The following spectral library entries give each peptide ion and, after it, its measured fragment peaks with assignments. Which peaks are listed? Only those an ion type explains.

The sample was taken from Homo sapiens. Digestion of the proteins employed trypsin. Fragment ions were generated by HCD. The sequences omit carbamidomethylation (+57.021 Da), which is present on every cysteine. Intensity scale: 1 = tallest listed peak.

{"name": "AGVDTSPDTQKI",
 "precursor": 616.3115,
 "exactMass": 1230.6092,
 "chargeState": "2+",
 "ms2": {"101.071": [0.11, "a2"],"129.065": [0.19, "b2"],"200.139": [0.13, "a3"],"228.134": [0.43, "b3"],"260.196": [0.32, "y2"],"272.123": [0.20, "int GVD"],"314.134": [0.07, "int PDT"],"343.161": [0.26, "b4"],"351.196": [0.09, "y6(2+)"],"371.230": [0.08, "y3-NH3"],"442.193": [0.25, "int PDTQ"],"444.212": [0.09, "b5"],"489.302": [0.20, "y4"],"513.226": [0.10, "b6-H2O"],"531.245": [0.08, "b6"],"570.288": [0.26, "int PDTQK"],"701.382": [1.00, "y6"],"788.413": [0.59, "y7"],"889.458": [0.50, "y8"],"986.474": [0.17, "y9-H2O"],"1004.488": [0.86, "y9"]}}
Probability: 0.99

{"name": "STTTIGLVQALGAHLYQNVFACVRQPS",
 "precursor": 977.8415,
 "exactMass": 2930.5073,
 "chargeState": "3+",
 "ms2": {"101.071": [0.15, "imm. Q"],"110.071": [0.13, "imm. H"],"120.081": [0.33, "imm. F"],"136.075": [0.18, "imm. Y"],"185.092": [0.20, "y2-H2O"],"187.144": [0.14, "int TI-CO"],"189.087": [0.25, "b2"],"200.103": [0.28, "int QA"],"203.103": [0.17, "y2"],"215.139": [0.16, "int TI"],"272.124": [0.26, "b3-H2O"],"299.171": [0.20, "int VQA"],"373.171": [0.70, "b4-H2O"],"391.183": [0.13, "b4"],"486.253": [0.22, "b5-H2O"],"487.260": [0.22, "y4"],"746.360": [0.25, "y6"],"817.399": [0.33, "y7"],"859.919": [0.12, "y14(2+)"],"923.956": [0.13, "y16(2+)"],"964.465": [0.58, "y8"],"980.494": [0.14, "y17(2+)"],"1016.015": [0.14, "y18(2+)"],"1016.515": [0.20, "y18(2+) 13C"],"1063.537": [0.12, "y9"],"1071.536": [0.31, "y19-NH3(2+)"],"1080.040": [0.17, "y19(2+)"],"1129.577": [0.38, "y20(2+)"],"1177.584": [0.21, "y10"],"1186.120": [0.18, "y21(2+)"],"1206.123": [0.12, "y22-NH3(2+)"],"1214.635": [1.00, "y22(2+)"],"1271.178": [0.15, "y23(2+)"],"1287.623": [0.12, "y11-H2O"],"1305.641": [0.17, "y11"],"1468.702": [0.27, "y12"],"1581.784": [0.16, "y13"]}}
Probability: 0.99

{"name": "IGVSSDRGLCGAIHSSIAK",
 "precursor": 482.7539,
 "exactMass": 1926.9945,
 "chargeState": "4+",
 "ms2": {"110.071": [0.27, "imm. H"],"129.102": [1.00, "y1-H2O"],"130.086": [0.33, "y1-NH3"],"143.118": [0.06, "a2"],"147.113": [0.45, "y1"],"171.113": [0.17, "b2"],"201.123": [0.19, "y2-NH3"],"218.149": [0.09, "y2"],"321.682": [0.10, "y6(2+)"],"505.297": [0.12, "y5"],"553.614": [0.18, "y16(3+)"],"586.635": [0.07, "y17(3+)"],"605.643": [0.17, "y18(3+)"],"642.357": [0.16, "y6"],"786.396": [0.09, "y15(2+)"],"820.907": [0.07, "y16-H2O(2+)"],"829.915": [0.46, "y16(2+)"]}}
Probability: 0.99

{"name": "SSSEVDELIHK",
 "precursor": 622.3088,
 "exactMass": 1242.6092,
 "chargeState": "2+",
 "ms2": {"102.055": [0.24, "imm. E"],"110.072": [0.33, "imm. H"],"129.102": [1.00, "y1-H2O"],"130.086": [0.48, "y1-NH3"],"147.076": [0.39, "a2"],"147.112": [0.73, "y1"],"157.060": [0.29, "b2-H2O"],"175.071": [0.49, "b2"],"189.087": [0.19, "int SE-CO"],"199.070": [0.13, "int SE-H2O"],"215.139": [0.10, "int EL-CO"],"217.082": [0.41, "int SE"],"243.134": [0.12, "int EL"],"244.093": [0.37, "b3-H2O"],"266.161": [0.19, "y2-H2O"],"284.172": [0.70, "y2"],"373.135": [0.25, "b4-H2O"],"391.145": [0.19, "b4"],"397.256": [0.19, "y3"],"510.336": [0.12, "y4"],"526.273": [0.14, "y9-H2O(2+)"],"535.276": [0.22, "y9(2+)"],"639.381": [0.22, "y5"],"754.408": [0.69, "y6"],"853.474": [0.67, "y7"],"964.502": [0.11, "y8-H2O"],"982.520": [0.23, "y8"],"1069.550": [0.42, "y9"]}}
Probability: 0.99